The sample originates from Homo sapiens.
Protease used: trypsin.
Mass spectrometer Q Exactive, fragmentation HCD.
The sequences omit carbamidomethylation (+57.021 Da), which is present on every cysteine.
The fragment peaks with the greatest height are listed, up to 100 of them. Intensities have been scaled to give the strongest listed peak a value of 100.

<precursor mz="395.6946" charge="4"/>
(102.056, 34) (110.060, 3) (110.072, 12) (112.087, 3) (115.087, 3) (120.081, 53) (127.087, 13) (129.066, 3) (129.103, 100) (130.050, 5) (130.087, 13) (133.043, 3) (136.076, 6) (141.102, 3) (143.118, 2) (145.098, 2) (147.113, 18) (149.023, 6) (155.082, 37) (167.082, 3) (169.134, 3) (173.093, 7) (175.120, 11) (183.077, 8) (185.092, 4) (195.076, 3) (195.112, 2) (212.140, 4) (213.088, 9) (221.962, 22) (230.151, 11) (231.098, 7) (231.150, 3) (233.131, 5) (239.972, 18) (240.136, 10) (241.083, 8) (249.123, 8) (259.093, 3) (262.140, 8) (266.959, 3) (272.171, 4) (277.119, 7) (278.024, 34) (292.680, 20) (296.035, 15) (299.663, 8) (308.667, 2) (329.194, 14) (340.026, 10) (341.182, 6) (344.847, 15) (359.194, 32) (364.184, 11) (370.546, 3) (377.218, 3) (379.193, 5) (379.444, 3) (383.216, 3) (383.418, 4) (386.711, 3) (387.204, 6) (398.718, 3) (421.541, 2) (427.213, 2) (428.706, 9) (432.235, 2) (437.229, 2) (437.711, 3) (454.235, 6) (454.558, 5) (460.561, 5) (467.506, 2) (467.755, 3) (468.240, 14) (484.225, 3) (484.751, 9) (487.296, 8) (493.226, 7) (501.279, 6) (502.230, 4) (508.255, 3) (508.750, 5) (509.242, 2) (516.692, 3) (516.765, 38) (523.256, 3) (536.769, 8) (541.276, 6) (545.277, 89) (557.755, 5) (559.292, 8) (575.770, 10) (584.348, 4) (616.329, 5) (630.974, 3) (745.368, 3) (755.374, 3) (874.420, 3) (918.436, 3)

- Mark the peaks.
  {"y1": 147.113, "y2": 262.140, "y3": 359.194, "y4": 487.296, "y5": 616.329, "y5(2+)": 308.667, "y6": 745.368, "y7": 874.420, "y7(2+)": 437.711, "y8(2+)": 502.230, "y9(2+)": 575.770, "y11(3+)": 460.561, "y1-H2O": 129.103, "y1-NH3": 130.087, "y3-H2O": 341.182, "y5-H2O(2+)": 299.663, "y6-H2O(2+)": 364.184, "y7-H2O(2+)": 428.706, "y8-H2O(2+)": 493.226, "b2-H2O": 183.077, "b5-H2O": 559.292, "a1": 102.056, "a2": 173.093, "int TKF": 377.218, "F immonium": 120.081}

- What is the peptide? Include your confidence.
  #1 EATKFEEEEKPDK, 0.99